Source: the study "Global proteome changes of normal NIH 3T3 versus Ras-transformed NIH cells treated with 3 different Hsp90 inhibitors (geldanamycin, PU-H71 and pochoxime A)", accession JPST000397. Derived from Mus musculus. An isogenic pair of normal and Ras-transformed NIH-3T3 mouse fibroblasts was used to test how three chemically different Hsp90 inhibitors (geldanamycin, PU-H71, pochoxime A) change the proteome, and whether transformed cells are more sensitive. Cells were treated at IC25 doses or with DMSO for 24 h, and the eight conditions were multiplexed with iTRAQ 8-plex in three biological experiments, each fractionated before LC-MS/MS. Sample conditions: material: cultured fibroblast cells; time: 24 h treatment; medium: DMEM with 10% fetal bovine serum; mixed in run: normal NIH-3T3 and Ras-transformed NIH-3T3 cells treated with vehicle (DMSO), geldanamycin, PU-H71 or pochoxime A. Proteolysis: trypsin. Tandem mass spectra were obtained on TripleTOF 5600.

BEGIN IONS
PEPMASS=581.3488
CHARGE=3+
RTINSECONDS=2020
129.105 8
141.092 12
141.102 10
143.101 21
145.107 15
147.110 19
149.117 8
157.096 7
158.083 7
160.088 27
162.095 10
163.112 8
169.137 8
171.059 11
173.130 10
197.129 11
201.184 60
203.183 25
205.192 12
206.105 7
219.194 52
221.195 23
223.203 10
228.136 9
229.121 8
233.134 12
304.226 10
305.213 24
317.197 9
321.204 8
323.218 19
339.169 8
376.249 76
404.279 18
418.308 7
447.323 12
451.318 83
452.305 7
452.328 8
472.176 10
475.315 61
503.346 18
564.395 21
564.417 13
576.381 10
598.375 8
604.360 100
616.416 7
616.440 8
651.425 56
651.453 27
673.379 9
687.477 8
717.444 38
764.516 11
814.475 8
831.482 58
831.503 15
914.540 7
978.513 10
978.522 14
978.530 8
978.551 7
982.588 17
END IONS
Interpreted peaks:
451.32	y1+ +K(itraq8)
564.40	y2+ +L
764.52	y4+ +IS
376.25	b1+ +(itraq8)-A
475.32	b2+ +V
604.36	b3+ +E
717.44	b4+ +L
831.48	b5+ +N
978.52	b6+ +M(ox)
447.32	a2+
228.14	internal LN
305.21	cleaved tag
Candidate: (itraq8)-AVELNM(ox)ISLK(itraq8)
Certainty: very strong
Mods: an iTRAQ 8-plex tag on the N-terminus, oxidation on M6 and an iTRAQ 8-plex tag on K10 | Chemical formula: C63[13C]14H136N18[15N]2O22S | Theoretical neutral mass: 1741.0269 Da | Precursor mass error: -1.3 ppm | Bond coverage: 8 of 9 | Precursor neutral mass: 1741.025 Da